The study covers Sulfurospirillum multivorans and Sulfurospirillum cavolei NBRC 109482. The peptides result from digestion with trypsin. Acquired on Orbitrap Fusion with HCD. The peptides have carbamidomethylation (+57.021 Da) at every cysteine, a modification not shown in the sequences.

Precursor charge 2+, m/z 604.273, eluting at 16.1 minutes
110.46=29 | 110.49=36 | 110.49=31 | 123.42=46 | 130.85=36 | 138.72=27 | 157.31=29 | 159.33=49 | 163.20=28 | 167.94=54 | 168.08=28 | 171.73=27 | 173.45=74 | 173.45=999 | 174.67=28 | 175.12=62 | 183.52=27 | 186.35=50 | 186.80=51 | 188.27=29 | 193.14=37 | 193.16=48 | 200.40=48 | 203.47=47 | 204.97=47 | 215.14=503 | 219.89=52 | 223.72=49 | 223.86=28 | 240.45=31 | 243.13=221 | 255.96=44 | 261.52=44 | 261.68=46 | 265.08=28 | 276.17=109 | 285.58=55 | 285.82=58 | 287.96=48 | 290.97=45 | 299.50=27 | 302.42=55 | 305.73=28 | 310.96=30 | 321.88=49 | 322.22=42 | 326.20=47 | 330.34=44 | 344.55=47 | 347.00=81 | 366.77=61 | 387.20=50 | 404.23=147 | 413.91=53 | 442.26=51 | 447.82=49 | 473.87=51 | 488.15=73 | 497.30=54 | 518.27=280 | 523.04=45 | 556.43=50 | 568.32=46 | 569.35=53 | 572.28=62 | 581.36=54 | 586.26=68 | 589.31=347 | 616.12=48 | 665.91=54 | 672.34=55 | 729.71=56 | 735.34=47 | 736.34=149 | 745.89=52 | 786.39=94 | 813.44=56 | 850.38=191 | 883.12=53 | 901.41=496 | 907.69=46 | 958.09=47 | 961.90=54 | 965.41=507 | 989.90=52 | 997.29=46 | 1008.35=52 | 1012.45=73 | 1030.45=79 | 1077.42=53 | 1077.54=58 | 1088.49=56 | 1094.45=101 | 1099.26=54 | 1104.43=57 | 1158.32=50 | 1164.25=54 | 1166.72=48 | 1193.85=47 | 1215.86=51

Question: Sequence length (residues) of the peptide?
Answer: 10 residues.

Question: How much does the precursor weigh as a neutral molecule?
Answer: 1206.531 Da = 2 × (m/z − 1.00728).

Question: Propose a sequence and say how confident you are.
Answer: {"IEDNM(ox)ANQTR": "confident, 99%"}

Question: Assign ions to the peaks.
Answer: y1 = 175.12, y2 = 276.17, y3 = 404.23, y4 = 518.27, y5 = 589.31, y6 = 736.34, y7 = 850.38, y8 = 965.41, y9 = 1094.45, b2 = 243.13, y3-NH3 = 387.20, y5-NH3 = 572.28, y6-CH4SO = 672.34, y7-CH4SO = 786.39, y8-CH4SO = 901.41, y9-CH4SO = 1030.45, y9-NH3 = 1077.42, a2 = 215.14

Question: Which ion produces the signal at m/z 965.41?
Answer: The signal at m/z 965.41 corresponds to y8, namely the last 8 residues (DNMANQTR), charge 1+.